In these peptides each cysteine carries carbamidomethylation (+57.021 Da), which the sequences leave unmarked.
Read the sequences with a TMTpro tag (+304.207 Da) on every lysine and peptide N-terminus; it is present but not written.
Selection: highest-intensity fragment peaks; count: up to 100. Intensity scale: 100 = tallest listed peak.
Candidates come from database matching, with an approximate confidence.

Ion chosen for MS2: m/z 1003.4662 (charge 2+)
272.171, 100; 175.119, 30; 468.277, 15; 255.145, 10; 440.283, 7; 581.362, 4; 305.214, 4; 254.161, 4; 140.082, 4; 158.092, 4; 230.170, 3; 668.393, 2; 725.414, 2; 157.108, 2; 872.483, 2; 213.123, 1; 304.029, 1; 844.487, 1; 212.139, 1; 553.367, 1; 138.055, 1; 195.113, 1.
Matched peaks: 175.12: y1, 272.17: y2, 468.28: b1, 581.36: b2, 668.39: b3, 725.41: b4, 872.48: b5, 157.11: y1-H2O, 158.09: y1-NH3, 254.16: y2-H2O, 255.15: y2-NH3, 440.28: a1, 553.37: a2, 844.49: a5, 305.21: whole tag
Shortlist:
#1 YISGFGNECASEDPR [99%]
Modified residues: only the fixed ones | Elemental formula: C79[13C]7H129N21[15N]2O30S | Calculated monoisotopic mass: 2004.9172 Da | Precursor error: +0.3 ppm | Backbone bonds with an ion: 7 of 14 | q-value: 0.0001 | Measured neutral mass: 2004.918 Da | Order not shown by the fragments: G6-D13

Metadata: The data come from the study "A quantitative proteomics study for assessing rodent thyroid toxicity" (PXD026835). Organism of origin: Rattus norvegicus. Conditions of this sample: strain: Wistar (RjHan:WI), male; material: liver; fraction: 2. The enzyme used for digestion was trypsin. Fragmentation by HCD; spectra measured on Q Exactive HF.